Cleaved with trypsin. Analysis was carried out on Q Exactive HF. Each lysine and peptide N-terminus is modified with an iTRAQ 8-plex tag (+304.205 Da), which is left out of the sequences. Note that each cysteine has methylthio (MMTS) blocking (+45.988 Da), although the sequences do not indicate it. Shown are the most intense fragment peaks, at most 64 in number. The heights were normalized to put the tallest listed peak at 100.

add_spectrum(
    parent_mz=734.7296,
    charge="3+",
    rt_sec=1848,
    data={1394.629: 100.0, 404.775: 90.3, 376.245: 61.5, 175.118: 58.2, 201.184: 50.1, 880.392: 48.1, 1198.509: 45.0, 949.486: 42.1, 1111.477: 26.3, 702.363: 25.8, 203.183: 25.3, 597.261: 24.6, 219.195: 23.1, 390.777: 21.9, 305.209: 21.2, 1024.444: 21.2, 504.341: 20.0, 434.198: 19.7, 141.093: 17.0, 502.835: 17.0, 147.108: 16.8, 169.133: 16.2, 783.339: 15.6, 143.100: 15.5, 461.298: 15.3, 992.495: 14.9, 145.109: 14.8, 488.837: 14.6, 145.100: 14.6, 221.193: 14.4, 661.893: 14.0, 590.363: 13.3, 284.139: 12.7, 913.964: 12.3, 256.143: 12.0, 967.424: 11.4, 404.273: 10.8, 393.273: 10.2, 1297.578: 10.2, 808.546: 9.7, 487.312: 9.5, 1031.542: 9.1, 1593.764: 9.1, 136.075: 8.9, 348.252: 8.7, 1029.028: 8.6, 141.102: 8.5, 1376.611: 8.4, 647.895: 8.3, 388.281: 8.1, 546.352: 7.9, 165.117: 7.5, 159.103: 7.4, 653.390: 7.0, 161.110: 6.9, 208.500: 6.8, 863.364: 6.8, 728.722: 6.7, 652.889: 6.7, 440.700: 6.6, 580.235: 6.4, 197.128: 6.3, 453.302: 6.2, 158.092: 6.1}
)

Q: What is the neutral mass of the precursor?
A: Neutral mass = 3 × (m/z − 1.00728) = 2201.167 Da.

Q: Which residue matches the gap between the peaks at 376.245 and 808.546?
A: Peak-to-peak difference 432.301; matches lysine (K) with an iTRAQ 8-plex tag, residue mass 432.300.

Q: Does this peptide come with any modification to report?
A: No, none to report.

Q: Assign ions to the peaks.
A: 175.12 y_1 | 434.20 y_4 | 597.26 y_5 | 783.34 y_6 | 880.39 y_7 | 440.70 y_7++ | 967.42 y_8 | 1024.44 y_9 | 1111.48 y_10 | 1198.51 y_11 | 1297.58 y_12 | 1394.63 y_13 | 913.96 y_14++ | 376.25 b_1 | 808.55 b_2 | 404.78 b_2++ | 453.30 b_3++ | 502.84 b_4++ | 546.35 b_5++ | 661.89 b_8++ | 158.09 y_1-NH3 | 580.24 y_5-NH3 | 863.36 y_7-NH3 | 1376.61 y_13-H2O | 652.89 b_8-H2O++ | 348.25 a_1 | 728.72 parent-H2O+++ | 169.13 internal PV-CO | 197.13 internal PV | 256.14 internal PW-CO | 284.14 internal PW | 136.08 imm Y | 305.21 intact tag | 653.39 b_8-H2O++ isotope

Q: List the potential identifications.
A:
1. AKPVSSGSPWYGSDR (confidence 99%)

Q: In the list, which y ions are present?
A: y1, y4, y5, y6, y7, y8, y9, y10, y11, y12, y13 and y14.

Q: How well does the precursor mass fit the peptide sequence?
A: Against the calculated m/z of 734.7303, the error is -0.9 ppm.